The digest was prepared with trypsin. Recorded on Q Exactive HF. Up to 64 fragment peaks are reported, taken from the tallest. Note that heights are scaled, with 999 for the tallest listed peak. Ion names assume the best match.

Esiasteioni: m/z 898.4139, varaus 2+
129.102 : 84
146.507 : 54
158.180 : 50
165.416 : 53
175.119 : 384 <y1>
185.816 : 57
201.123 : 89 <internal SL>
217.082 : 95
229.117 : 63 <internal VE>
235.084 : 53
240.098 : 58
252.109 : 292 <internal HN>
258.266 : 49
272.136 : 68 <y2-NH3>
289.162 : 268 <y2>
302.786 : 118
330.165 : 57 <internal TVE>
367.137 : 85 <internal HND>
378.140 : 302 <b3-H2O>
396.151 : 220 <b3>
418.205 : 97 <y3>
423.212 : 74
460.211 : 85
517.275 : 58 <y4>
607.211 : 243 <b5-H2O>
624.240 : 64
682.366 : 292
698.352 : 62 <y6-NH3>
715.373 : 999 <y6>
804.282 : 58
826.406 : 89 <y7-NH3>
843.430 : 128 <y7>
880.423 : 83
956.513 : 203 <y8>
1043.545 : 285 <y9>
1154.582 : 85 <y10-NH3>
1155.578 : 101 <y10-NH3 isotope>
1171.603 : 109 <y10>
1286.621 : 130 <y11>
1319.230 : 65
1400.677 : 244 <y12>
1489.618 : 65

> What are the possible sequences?
EEHNDQSLQPTVENR, 99%

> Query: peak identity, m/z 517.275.
m/z 517.275 is due to y4, that is, the last 4 residues (VENR), charge 1+.

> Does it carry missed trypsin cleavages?
Count: 0.

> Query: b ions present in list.
b3.

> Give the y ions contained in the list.
y1, y2, y3, y4, y6, y7, y8, y9, y10, y11 and y12.